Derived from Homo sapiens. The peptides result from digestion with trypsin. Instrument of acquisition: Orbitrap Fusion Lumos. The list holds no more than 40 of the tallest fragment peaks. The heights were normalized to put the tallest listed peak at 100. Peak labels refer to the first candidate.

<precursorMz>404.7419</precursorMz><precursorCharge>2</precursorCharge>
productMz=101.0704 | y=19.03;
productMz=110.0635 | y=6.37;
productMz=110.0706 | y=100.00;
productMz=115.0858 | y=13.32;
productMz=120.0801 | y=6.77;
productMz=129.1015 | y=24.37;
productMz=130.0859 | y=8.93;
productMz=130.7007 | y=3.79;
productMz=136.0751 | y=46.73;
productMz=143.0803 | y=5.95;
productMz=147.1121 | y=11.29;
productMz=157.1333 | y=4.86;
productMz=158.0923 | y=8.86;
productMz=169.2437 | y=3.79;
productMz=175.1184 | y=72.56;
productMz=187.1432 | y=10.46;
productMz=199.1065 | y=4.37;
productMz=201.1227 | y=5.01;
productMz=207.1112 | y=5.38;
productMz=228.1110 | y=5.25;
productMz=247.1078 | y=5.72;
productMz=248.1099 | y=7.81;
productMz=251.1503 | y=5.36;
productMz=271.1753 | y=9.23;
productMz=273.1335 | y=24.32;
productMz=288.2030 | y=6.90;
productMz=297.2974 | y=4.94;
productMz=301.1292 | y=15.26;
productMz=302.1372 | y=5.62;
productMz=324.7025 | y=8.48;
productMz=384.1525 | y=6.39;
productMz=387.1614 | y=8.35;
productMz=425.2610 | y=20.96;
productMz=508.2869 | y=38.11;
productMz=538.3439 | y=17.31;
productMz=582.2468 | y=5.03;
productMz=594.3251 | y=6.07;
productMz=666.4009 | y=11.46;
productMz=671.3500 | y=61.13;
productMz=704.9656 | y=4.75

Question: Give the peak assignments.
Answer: 175.12 is y1 +R; 288.20 is y2 +L; 425.26 is y3 +H; 538.34 is y4 +L; 666.40 is y5 +Q; 143.08 is b2 +AA; 158.09 is y1-NH3; 271.18 is y2-NH3; 115.09 is a2; 251.15 is int LH; 101.07 is immonium Q; 110.07 is immonium H

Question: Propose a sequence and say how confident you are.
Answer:
#1 AAQLHLR - 0.98

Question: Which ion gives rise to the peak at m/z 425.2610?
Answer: The peak at m/z 425.2610 comes from y3, that is, the last 3 residues (HLR), charge 1+.

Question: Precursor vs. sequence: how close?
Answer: Referenced to the computed m/z of 404.7430, the error is -2.8 ppm.